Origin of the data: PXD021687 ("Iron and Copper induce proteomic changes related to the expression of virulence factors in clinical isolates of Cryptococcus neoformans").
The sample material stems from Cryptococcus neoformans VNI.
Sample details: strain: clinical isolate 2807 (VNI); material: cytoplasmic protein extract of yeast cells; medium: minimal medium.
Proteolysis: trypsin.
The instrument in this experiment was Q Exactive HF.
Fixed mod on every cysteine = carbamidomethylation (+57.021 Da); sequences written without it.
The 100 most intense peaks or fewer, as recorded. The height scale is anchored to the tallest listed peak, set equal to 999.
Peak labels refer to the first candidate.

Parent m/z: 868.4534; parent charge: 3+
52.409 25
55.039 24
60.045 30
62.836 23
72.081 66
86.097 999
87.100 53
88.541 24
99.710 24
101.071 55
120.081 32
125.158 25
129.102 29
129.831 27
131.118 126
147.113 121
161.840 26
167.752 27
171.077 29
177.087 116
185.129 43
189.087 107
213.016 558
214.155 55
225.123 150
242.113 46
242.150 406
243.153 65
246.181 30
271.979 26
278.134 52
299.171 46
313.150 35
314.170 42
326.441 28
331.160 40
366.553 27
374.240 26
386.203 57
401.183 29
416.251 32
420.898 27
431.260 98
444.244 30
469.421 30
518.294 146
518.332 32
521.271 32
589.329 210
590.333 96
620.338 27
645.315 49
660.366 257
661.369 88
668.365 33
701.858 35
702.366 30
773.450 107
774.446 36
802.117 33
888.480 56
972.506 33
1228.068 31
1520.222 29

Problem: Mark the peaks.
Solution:
ion	m/z
imm L/I	86.097
b2	242.150
y7	660.366
y6	589.329
b2-NH3	225.123
y5	518.294
y1	147.113
y8	773.450
y4	431.260
y6 13C	590.333
y7 13C	661.369
imm V	72.081
b2 13C	243.153
b4	386.203
y9	888.480
a2	214.155
imm Q	101.071
imm L/I 13C	87.100
b12^2	645.315
b3	299.171
internal AI	185.129
internal AIE	314.170
b13^2	701.858
imm S	60.045
b13^2 13C	702.366
y2	246.181
y1-H2O	129.102
y3	374.240

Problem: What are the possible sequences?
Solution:
1. IQGSYVGNRQDAIEALDIAASGQVK (very strong, 99%)

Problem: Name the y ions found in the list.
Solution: y1, y2, y3, y4, y5, y6, y7, y8 and y9.

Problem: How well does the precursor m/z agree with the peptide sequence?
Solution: Using the theoretical m/z of 868.4523, one obtains an error of +1.3 ppm.

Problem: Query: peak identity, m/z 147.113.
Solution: That's y1 at m/z 147.113, in other words the last residue (K), charge 1+.

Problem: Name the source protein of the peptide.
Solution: alcohol dehydrogenase (CNAG_07745, J9VTL4), residues 364 to 388.